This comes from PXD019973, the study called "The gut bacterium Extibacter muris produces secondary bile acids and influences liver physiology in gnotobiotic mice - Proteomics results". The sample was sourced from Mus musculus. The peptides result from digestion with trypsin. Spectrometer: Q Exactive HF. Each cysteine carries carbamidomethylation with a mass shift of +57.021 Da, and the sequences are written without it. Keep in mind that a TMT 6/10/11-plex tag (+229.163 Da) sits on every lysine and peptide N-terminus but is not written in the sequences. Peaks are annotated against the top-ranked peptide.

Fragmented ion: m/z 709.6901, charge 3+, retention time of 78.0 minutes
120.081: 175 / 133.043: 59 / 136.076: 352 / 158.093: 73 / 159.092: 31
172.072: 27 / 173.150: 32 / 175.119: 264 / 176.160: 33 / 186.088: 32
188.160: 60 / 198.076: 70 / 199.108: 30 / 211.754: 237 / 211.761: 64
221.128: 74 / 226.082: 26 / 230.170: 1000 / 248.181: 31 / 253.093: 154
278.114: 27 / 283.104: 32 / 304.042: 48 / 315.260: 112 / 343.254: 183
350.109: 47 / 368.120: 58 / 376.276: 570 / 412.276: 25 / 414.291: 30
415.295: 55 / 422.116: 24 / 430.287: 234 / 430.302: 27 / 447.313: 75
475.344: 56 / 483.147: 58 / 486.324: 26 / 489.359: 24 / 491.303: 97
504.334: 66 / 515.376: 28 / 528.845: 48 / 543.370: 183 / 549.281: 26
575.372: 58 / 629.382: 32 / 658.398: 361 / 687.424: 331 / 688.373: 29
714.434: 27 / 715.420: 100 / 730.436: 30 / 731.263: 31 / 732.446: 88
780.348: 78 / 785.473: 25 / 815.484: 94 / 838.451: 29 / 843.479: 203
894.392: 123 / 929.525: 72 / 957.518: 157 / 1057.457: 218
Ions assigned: 175.119 is y1+ +R | 549.281 is y4+ +CTL | 780.348 is y6+ +AC | 894.392 is y7+ +N | 1057.457 is y8+ +Y | 343.254 is b1+ +L | 430.287 is b2+ +S | 543.370 is b3+ +L | 658.398 is b4+ +D | 715.420 is b5+ +G | 843.479 is b6+ +Q | 957.518 is b7+ +N | 158.093 is y1-NH3+ | 412.276 is b2-H2O+ | 315.260 is a1+ | 515.376 is a3+ | 687.424 is a5+ | 815.484 is a6+ | 929.525 is a7+ | 422.116 is int CCT | 133.043 is C(cam) immonium | 136.076 is Y immonium | 230.170 is intact tag
Peptide: LSLDGQNIYNACCTLR
Estimated probability: 99%
Chemical formula: C86[13C]4H148N25[15N]O29S2
Bonds covered: 12 of 15
Source protein: Polypyrimidine tract-binding protein 1 (Ptbp1, P17225)
Species: Mus musculus
Neutral mass: 2126.048 Da
Order not shown by the fragments: A11-C12, C13-L15